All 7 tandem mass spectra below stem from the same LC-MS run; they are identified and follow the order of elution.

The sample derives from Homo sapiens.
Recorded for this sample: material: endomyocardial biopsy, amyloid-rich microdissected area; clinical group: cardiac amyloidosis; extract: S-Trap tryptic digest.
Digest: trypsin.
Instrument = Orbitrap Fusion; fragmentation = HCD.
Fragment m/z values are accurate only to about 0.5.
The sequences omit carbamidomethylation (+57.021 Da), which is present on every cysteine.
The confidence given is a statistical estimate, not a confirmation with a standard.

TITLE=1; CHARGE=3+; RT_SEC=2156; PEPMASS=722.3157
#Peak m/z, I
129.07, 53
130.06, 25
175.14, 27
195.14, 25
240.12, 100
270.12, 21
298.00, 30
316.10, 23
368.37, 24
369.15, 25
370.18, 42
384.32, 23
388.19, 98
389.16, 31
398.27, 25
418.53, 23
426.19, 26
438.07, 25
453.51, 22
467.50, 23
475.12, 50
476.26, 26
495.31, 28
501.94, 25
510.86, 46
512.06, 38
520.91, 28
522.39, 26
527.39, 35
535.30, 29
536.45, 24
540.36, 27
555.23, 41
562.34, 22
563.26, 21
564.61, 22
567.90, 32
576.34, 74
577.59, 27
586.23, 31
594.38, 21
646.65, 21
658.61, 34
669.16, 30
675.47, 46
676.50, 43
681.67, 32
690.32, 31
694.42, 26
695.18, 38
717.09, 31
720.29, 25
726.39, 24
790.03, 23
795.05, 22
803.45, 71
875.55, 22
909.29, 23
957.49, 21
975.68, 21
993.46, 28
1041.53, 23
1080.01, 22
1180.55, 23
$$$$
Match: (pyro)-QQEGEASSQDM(ox)TAQVTSPSGK
Chance of being right: 0.99
Matched peaks:
129.07  y1-18
240.12  b2
369.15  b3
388.19  y4
389.16  y4 isotope
426.19  b4
475.12  y5
522.39  b10^2
555.23  b5
576.34  y6
675.47  y7
681.67  b13^2
803.45  y8
957.49  y10-18
975.68  y10

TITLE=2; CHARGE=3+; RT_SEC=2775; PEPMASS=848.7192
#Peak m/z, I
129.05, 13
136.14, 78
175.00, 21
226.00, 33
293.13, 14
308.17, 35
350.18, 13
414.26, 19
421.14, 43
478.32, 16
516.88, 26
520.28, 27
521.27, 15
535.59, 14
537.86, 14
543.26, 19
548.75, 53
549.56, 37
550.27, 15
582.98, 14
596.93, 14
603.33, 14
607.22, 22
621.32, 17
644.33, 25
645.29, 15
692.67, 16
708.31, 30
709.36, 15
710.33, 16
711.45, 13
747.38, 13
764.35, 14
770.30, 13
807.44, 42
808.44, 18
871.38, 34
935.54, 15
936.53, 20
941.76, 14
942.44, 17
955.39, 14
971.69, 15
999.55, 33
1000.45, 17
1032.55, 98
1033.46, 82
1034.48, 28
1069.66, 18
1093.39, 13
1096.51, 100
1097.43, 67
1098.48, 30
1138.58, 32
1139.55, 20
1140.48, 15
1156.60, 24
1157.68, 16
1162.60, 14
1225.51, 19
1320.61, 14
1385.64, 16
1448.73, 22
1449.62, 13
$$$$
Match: VAHIVTGEM(ox)DSYEPGAYTEGVM(ox)R
Chance of being right: 0.99
Matched peaks:
136.14  imm Y
175.00  y1
308.17  b3
421.14  y3
478.32  y4
520.28  b5
535.59  b10^2
548.75  y10^2
603.33  b6-18
607.22  y5
621.32  b6
708.31  y6
709.36  y6 isotope
764.35  b14-18^2
807.44  b8
808.44  b8 isotope
871.38  y7
936.53  b9-18
942.44  y8
999.55  y9
1000.45  y9 isotope
1069.66  b10
1096.51  y10
1097.43  y10 isotope
1156.60  b11
1157.68  b11 isotope
1225.51  y11
1448.73  b13
1449.62  b13 isotope

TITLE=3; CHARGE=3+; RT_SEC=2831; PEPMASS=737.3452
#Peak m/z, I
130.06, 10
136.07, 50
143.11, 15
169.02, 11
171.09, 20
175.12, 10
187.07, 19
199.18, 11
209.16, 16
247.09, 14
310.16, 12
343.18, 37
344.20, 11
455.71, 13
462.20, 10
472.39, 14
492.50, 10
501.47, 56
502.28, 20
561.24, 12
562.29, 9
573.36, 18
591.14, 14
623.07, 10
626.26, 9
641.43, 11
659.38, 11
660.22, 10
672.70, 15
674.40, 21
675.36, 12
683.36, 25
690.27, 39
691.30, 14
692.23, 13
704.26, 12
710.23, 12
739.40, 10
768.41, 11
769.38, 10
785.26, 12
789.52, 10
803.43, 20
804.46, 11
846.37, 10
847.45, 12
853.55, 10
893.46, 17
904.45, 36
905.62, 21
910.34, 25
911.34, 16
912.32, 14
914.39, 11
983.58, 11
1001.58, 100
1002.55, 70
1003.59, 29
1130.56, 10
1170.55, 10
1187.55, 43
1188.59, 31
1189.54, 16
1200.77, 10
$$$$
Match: VM(ox)AENEYGIGEPTETTEPVK
Chance of being right: 0.99
Matched peaks:
130.06  y1-17
136.07  imm Y
247.09  b2
343.18  y3
472.39  y4
501.47  y9^2
561.24  b5
573.36  y5
674.40  y6
690.27  b6
691.30  b6 isotope
704.26  b13^2
803.43  y7
804.46  y7 isotope
904.45  y8
905.62  y8 isotope
910.34  b8
911.34  b8 isotope
1001.58  y9
1002.55  y9 isotope
1130.56  y10
1170.55  y11-17
1187.55  y11
1188.59  y11 isotope

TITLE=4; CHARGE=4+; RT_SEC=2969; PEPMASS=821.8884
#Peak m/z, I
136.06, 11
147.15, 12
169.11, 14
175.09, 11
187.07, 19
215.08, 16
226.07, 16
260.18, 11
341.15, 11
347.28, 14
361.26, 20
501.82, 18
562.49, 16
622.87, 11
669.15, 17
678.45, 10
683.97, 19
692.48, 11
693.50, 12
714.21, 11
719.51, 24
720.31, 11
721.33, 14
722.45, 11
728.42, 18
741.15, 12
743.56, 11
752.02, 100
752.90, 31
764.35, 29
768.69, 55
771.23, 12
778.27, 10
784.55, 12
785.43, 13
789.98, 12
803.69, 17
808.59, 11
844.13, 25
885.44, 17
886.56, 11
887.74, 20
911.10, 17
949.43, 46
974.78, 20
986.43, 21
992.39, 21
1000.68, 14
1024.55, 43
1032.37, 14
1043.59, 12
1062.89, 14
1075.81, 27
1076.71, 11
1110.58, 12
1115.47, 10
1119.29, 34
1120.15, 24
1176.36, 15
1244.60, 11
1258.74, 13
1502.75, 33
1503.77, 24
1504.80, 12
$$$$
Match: VDPQDGEGHLSSDSSSALPFSQSAPQRDELK
Chance of being right: 0.99
Matched peaks:
147.15  y1
187.07  a2
215.08  b2
260.18  y2
741.15  b7
752.02  y13^2
808.59  y14^2
844.13  y15^2
885.44  y7
886.56  y7 isotope
887.74  y16^2
911.10  y26^3
949.43  y27^3
974.78  y18^2
1024.55  y29^3
1032.37  y19^2
1043.59  y9
1062.89  y30^3
1075.81  y20^2
1119.29  y21^2
1244.60  y23^2
1258.74  y11
1502.75  y13
1503.77  y13 isotope

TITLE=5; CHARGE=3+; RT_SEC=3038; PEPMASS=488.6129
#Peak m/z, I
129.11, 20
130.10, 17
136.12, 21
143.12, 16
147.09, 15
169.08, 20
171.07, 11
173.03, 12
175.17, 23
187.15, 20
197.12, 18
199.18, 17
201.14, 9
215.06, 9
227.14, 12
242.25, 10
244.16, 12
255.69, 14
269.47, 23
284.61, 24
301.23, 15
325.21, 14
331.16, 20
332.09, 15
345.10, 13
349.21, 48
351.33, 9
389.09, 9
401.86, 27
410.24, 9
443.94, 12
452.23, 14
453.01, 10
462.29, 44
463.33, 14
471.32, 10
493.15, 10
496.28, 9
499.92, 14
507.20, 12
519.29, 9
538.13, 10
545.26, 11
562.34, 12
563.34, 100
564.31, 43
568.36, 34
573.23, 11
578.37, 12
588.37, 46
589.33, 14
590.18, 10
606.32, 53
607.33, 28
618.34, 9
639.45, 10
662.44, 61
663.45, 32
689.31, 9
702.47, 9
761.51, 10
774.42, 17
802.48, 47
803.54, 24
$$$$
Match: VPGPPGTPVVTLSSR
Chance of being right: 0.99
Matched peaks:
175.17  y1
197.12  b2
244.16  y2-18
331.16  y3-18
349.21  y3
401.86  b9^2
462.29  y4
463.33  y4 isotope
563.34  y5
564.31  y5 isotope
588.37  b7-18
589.33  b7-18 isotope
606.32  b7 or y12^2
662.44  y6
663.45  y6 isotope
761.51  y7
802.48  b9
803.54  b9 isotope

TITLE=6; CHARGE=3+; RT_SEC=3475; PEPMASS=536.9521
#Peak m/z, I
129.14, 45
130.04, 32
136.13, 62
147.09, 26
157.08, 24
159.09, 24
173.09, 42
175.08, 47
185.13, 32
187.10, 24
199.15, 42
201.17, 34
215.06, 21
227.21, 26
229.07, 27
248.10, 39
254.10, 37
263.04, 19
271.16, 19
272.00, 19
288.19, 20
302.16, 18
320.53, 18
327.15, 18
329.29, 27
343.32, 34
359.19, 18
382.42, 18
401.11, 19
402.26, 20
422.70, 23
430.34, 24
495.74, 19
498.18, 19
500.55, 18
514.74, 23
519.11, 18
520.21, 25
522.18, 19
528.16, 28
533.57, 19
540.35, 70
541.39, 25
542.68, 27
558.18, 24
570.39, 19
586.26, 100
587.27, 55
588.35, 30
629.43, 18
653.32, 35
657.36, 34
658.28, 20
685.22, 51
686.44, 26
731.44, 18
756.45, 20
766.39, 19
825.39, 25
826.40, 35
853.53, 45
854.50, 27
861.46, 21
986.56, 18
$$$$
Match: NRMHNLNAALDALR
Chance of being right: 0.99
Matched peaks:
136.13  b2^2
157.08  y1-18
175.08  y1
271.16  b2
288.19  y2
327.15  b5^2
359.19  y3
402.26  b3
422.70  y8^2
522.18  b4-17
570.39  y5-17
653.32  b5
766.39  b6

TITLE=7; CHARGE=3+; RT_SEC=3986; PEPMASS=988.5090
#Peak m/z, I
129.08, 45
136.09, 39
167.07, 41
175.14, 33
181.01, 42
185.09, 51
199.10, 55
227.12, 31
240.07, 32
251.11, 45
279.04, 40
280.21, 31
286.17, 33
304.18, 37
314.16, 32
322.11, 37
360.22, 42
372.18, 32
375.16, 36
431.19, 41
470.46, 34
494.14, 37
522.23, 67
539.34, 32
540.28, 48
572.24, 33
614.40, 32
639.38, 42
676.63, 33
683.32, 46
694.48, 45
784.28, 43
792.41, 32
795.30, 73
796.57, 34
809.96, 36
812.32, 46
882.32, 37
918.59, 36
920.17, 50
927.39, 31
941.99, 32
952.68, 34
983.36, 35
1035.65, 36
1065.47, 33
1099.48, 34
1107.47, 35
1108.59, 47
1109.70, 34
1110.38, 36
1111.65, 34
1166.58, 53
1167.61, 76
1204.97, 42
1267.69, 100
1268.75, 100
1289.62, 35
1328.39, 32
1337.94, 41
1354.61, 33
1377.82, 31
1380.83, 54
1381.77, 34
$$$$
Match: EPPSFVQKPDPM(ox)DVLTGTNVTFTSIVK
Chance of being right: 0.90
Matched peaks:
129.08  y1-18
199.10  a2
227.12  b2
694.48  y6
792.41  b14^2
795.30  y7
920.17  y17^2
1035.65  b19^2
1166.58  y11
1267.69  y12
1268.75  y12 isotope
1380.83  y13
1381.77  y13 isotope